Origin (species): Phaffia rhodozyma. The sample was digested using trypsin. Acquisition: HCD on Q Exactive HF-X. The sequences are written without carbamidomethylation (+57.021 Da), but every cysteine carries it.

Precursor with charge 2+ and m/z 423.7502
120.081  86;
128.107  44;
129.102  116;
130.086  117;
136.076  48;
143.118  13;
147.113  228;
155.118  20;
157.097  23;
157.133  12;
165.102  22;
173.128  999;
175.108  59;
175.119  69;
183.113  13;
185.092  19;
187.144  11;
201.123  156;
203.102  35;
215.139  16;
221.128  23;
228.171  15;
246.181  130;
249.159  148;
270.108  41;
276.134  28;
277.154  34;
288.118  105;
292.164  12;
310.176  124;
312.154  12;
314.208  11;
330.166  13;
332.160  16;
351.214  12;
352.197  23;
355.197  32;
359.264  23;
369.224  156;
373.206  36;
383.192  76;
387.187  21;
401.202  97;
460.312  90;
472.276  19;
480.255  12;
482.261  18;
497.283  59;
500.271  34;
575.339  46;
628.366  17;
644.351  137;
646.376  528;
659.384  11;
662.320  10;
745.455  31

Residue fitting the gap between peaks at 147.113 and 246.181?
Delta = 99.068; match: valine (V) (residue mass 99.068).

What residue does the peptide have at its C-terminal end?
Lysine (K)

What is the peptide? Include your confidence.
TVADTIVK
Certainty: almost certain

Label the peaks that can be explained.
y1-H2O at 129.10, y1-NH3 at 130.09, y1 at 147.11, a2 at 173.13, b2-H2O at 183.11, internal-TI-CO at 187.14, b2 at 201.12, internal-TI at 215.14, y2-H2O at 228.17, y2 at 246.18, internal-ADT-H2O at 270.11, internal-ADT at 288.12, internal-DTI-H2O at 312.15, internal-TIV at 314.21, internal-DTI at 330.17, y3 at 359.26, b4 at 387.19, internal-ADTI at 401.20, y4 at 460.31, y5 at 575.34, y6-H2O at 628.37, y6 at 646.38

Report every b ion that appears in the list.
b2 and b4.